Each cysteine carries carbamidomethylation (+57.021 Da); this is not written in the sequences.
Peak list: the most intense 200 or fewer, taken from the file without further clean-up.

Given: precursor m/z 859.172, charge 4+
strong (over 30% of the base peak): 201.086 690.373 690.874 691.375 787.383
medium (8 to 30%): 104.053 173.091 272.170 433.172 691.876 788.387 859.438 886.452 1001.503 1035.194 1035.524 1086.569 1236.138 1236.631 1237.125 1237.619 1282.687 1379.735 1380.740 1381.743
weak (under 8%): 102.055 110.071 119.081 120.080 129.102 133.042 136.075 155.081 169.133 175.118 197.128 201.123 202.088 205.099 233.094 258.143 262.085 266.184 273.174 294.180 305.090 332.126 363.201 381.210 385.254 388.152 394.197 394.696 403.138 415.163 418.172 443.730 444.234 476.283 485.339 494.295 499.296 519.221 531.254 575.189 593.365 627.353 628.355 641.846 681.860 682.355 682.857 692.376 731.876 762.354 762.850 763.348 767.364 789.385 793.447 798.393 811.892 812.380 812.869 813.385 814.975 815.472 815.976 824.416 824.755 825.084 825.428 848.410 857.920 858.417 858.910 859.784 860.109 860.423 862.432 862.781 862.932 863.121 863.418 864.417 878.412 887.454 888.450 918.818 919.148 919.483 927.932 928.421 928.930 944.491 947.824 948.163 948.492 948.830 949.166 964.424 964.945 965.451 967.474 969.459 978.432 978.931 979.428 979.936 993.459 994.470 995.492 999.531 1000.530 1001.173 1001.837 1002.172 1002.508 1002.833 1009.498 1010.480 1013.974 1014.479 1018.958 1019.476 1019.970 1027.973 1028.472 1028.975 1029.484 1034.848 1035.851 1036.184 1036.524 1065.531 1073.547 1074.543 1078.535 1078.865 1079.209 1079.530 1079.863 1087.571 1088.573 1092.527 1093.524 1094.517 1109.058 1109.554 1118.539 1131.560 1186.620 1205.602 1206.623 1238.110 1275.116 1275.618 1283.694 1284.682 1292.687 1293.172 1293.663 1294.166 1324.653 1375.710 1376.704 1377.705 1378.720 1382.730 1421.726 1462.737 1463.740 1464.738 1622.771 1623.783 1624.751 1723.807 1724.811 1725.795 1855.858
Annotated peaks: 175.118 = y1 +R, 272.170 = y2 +P, 385.254 = y3 +I, 499.296 = y4 +N, 627.353 = y5 +Q, 787.383 = y6 +C, 394.197 = y6^2, 886.452 = y7 +V, 443.730 = y7^2, 999.531 = y8 +L, 1086.569 = y9 +S, 1282.687 = y11 +PV, 641.846 = y11^2, 1379.735 = y12 +P, 690.373 = y12^2, 1073.547 = y18^2, 1236.138 = y21^2 +PID, 824.416 = y21^3, 918.818 = y24^3 +GIL, 947.824 = y25^3 +S, 1001.173 = y26^3 +C, 1034.848 = y27^3 +T, 1078.535 = y28^3 +M, 201.086 = b2 +AE, 332.126 = b3 +M, 433.172 = b4 +T, 978.432 = b17^2, 1027.973 = b18^2 +V, 812.380 = b22^3, 681.860 = y12-NH3^2, 415.163 = b4-H2O, 575.189 = b5-H2O, 1018.958 = b18-H2O^2, 173.091 = a2, 169.133 = int(VP-CO), 197.128 = int(VP), 201.123 = int(SL), 205.099 = int(MT-CO), 233.094 = int(MT), 258.143 = int(SGI), 262.085 = int(TC), 294.180 = int(VPP), 305.090 = int(CSG), 381.210 = int(PPVS), 403.138 = int(CQN), 418.172 = int(CSGI), 494.295 = int(PPVSL), 593.365 = int(PPVSLV), 102.055 = immonium E, 104.053 = immonium M, 110.071 = immonium H, 133.042 = immonium C(cam), 202.088 = b2+i, 273.174 = y2+i, 394.696 = y6^2+i, 444.234 = y7^2+i, 628.355 = y5+i, 682.355 = y12-NH3^2+i, 682.857 = y12-NH3^2+2i, 690.874 = y12^2+i, 691.375 = y12^2+2i, 691.876 = y12^2+3i, 788.387 = y6+i, 789.385 = y6+2i, 824.755 = y21^3+i, 825.084 = y21^3+2i, 887.454 = y7+i, 888.450 = y7+2i, 919.148 = y24^3+i, 919.483 = y24^3+2i, 948.163 = y25^3+i, 948.492 = y25^3+2i, 948.830 = y25^3+3i, 978.931 = b17^2+i, 979.428 = b17^2+2i, 979.936 = b17^2+3i, 1000.530 = y8+i, 1001.503 = y26^3+i, 1001.837 = y26^3+2i, 1002.172 = y26^3+3i, 1028.472 = b18^2+i, 1028.975 = b18^2+2i, 1029.484 = b18^2+3i, 1078.865 = y28^3+i, 1087.571 = y9+i, 1088.573 = y9+2i, 1236.631 = y21^2+i, 1237.125 = y21^2+2i, 1237.619 = y21^2+3i, 1283.694 = y11+i, 1380.740 = y12+i, 1381.743 = y12+2i
Top hit: AEMTCSGILPIDQMRDHVPPVSLVCQNIPR
Chance of being right: 99%
Chemical formula: C145H241N43O45S4 | Protein: Large subunit GTPase 1 homolog (LSG1, Q9H089) | Order taken from the database: A1-E2, G7-L9, P10-D12, Q13-H17, P20-V21

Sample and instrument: Organism(s): Homo sapiens. Conditions of this sample: extract: whole proteome; method: triplex SILAC (light/medium/heavy), basic reversed-phase fractionation, Q Exactive; silac mix: light lenalidomide 1 uM, medium lenalidomide 10 uM, heavy DMSO; fraction: 23. The enzyme used for digestion was trypsin. Tandem mass spectra were obtained by HCD.